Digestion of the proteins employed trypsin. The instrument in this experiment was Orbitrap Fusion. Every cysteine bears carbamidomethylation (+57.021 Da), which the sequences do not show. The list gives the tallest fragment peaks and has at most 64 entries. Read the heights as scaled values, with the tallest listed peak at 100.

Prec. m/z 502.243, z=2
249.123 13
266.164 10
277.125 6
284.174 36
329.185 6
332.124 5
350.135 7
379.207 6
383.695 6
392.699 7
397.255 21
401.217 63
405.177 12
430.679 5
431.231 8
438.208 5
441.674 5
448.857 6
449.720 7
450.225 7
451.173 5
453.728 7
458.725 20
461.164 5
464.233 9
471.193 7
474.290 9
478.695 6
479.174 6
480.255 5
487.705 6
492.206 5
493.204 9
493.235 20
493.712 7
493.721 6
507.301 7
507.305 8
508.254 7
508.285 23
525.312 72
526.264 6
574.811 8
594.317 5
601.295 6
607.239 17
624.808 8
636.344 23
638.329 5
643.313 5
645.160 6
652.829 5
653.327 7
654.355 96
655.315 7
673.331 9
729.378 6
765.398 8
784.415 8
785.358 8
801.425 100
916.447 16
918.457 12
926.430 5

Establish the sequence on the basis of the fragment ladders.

Neutral mass 1002.471 Da (precursor m/z 502.243, 2+).

y ladder from the C-terminus, baseline water + proton = 19.018:
y2 284.174: +265.156 = a gap, perhaps H + K
y3 397.255: +113.081 = L/I
y4 525.312: +128.057 = Q
y5 654.355: +129.043 = E
y6 801.425: +147.070 = F
y7 916.447: +115.022 = D
Whole peptide (MH+) minus the last y ion: 87.03 = S

Reading from the N-terminal end, the b series starts at a proton (1.007):
b? 350.135: +349.128 = a gap, perhaps W + Y
b? 479.174: +129.039 = E
b? 607.239: +128.065 = Q
Going from the last b ion to the whole peptide (MH+ minus water): 378.23 = a gap that this step does not resolve

So far the sequence reads SDFEQL{265.156}, with masses in place of the unread parts. L stands for leucine or isoleucine, which have the same mass.

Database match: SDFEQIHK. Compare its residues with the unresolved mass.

The gap of 265.156 is HK, calculated 265.154.
Total: 1002.477 Da calculated, 1002.471 Da from the precursor.

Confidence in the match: very strong, 99%
Interpreted peaks:
284.174,y2
332.124,b3-H2O
350.135,b3
379.207,internal QIH
392.699,y6-NH3²⁺
397.255,y3
401.217,y6²⁺
405.177,internal FEQ
449.720,y7-H2O²⁺
450.225,y7-H2O²⁺ isotope
458.725,y7²⁺
461.164,b4-H2O
479.174,b4
493.235,p-H2O²⁺
507.301,y4-H2O
508.254,internal EQIH
508.285,y4-NH3
525.312,y4
607.239,b5
636.344,y5-H2O
654.355,y5
801.425,y6
916.447,y7